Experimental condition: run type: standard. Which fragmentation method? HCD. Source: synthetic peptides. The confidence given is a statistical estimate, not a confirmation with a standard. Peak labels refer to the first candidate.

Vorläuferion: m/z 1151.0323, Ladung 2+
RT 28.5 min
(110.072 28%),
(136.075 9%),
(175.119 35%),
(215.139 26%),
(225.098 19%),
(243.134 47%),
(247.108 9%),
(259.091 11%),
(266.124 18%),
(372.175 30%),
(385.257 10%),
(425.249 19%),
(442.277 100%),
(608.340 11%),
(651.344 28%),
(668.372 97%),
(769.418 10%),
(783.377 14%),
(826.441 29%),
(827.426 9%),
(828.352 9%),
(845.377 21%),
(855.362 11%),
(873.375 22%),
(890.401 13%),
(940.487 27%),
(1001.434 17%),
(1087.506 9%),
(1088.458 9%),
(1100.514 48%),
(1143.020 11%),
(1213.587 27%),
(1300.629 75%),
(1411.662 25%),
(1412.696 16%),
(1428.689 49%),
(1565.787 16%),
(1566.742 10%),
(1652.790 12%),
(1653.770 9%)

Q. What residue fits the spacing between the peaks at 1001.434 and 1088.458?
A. The gap is 87.024, which matches serine (S), residue mass 87.032.

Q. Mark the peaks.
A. 110.072 -> H immonium, 136.075 -> Y immonium, 175.119 -> y1, 215.139 -> a2, 225.098 -> int(SH), 243.134 -> b2, 259.091 -> int(EE), 266.124 -> int(HQ), 372.175 -> b3, 385.257 -> y3, 425.249 -> y4-NH3, 442.277 -> y4, 651.344 -> y6-NH3, 668.372 -> y6, 769.418 -> y7, 783.377 -> y14++, 826.441 -> y8, 845.377 -> a7, 855.362 -> b7-H2O, 873.375 -> b7, 940.487 -> y9, 1001.434 -> b8, 1088.458 -> b9, 1100.514 -> y10, 1213.587 -> y11, 1300.629 -> y12, 1411.662 -> y13-NH3, 1428.689 -> y13, 1652.790 -> y15

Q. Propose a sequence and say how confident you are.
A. {"LEEYNSHQSLC[+57.0215]NGTPEGPLR": 0.99}

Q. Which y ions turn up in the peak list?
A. y1, y3, y4, y6, y7, y8, y9, y10, y11, y12, y13, y14 and y15.